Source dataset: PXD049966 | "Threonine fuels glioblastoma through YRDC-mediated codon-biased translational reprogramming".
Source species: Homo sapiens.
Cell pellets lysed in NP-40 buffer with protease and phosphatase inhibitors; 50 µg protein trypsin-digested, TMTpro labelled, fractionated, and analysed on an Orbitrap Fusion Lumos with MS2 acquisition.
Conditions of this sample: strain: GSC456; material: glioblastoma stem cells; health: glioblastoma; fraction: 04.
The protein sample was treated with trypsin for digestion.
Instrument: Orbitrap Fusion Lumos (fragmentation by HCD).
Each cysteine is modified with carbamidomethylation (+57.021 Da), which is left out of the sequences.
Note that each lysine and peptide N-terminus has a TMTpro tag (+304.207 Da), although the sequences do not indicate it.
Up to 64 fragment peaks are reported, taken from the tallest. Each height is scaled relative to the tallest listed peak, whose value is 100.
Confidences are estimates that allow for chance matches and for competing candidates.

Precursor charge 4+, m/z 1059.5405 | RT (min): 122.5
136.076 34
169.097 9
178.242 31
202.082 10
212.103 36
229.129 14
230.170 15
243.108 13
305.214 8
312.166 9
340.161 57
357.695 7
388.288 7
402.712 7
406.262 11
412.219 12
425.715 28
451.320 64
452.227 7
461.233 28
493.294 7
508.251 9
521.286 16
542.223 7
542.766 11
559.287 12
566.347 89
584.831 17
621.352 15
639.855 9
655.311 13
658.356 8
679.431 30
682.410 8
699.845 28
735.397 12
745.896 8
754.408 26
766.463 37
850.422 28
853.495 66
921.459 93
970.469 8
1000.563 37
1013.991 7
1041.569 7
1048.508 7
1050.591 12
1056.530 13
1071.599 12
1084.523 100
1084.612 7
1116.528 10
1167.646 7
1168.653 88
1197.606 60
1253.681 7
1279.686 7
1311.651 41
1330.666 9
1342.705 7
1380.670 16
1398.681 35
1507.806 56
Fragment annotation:
mz,ion
451.320,y1
566.347,y2
679.431,y3
766.463,y4
853.495,y5
1000.563,y6
1071.599,y7
1168.653,y8
584.831,y8^2
1507.806,y11
754.408,y11^2
406.262,b1
493.294,b2
621.352,b3
735.397,b4
850.422,b5
921.459,b6
1084.523,b7
1197.606,b8
1311.651,b9
1398.681,b10
1279.686,y9-NH3
639.855,y9-H2O^2
745.896,y11-NH3^2
1380.670,b10-H2O
1056.530,a7
169.097,internal PA
202.082,internal NS
212.103,internal PN
243.108,internal QN
340.161,internal PNQ
412.219,internal LNSP
508.251,internal PNQPA
559.287,internal PSLNF
658.356,internal PSLNFV
136.076,immonium Y
305.214,cleaved tag
Assignment: TSQNDAYLNSPSLNFVTDNQTLPNQPAFSSIDK 99%
Mods: only the fixed ones; Molecular formula: C173[13C]14H290N44[15N]4O63; Explained intensity: 79%; Bonds covered: 19 of 32; Source protein: Zinc finger protein 148 (ZNF148, Q9UQR1); Position in protein: 616-648; Neutral mass: 4234.133 Da; Order not fixed by the main ion series: P11-L22, P23-Q25